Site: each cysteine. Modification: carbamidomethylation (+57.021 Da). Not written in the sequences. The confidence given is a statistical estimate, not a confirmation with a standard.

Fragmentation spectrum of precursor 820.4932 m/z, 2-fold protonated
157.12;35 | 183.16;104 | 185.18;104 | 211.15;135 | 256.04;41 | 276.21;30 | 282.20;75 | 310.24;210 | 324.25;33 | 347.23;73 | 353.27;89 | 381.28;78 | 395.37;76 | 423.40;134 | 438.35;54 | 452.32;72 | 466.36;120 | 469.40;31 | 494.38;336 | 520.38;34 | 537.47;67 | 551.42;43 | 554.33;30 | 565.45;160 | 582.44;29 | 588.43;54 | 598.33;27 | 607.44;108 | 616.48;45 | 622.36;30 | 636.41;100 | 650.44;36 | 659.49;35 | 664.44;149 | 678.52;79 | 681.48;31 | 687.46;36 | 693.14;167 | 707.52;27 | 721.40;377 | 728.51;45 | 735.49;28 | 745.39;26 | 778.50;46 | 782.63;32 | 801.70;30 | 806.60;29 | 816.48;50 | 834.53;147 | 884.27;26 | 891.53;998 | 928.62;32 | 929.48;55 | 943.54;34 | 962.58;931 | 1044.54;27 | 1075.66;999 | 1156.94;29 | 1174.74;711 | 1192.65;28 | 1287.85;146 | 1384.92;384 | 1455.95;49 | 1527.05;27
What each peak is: 276.21 (y2 +EK); 347.23 (y3 +A); 494.38 (y4 +F); 607.44 (y5 +I); 664.44 (y6 +G); 721.40 (y7 +G); 834.53 (y8 +L); 891.53 (y9 +G); 962.58 (y10 +A); 1075.66 (y11 +L); 1174.74 (y12 +V); 1287.85 (y13 +I); 1384.92 (y14 +P); 693.14 (y14^2); 1455.95 (y15 +A); 728.51 (y15^2); 1527.05 (y16 +A); 185.18 (b2 +LA); 353.27 (b4 +AP); 466.36 (b5 +I); 565.45 (b6 +V); 678.52 (b7 +L); 806.60 (b9 +AG); 816.48 (y8-H2O); 157.12 (a2); 438.35 (a5); 537.47 (a6); 650.44 (a7); 778.50 (a9)
Top candidate: LAAPIVLAGLGGIFAEK [secure, 99%]
Modified residues: none
Elemental formula: C78H130N18O20
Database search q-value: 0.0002
Neutral mass: 1638.972 Da

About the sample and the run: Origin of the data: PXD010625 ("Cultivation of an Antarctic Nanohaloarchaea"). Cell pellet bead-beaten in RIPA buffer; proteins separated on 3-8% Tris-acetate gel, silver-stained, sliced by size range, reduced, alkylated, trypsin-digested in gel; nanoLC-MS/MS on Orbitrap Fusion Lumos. The protease used was trypsin. Analysis was carried out on Orbitrap Fusion Lumos. Fragment masses are of low resolution, good to about 0.5 m/z.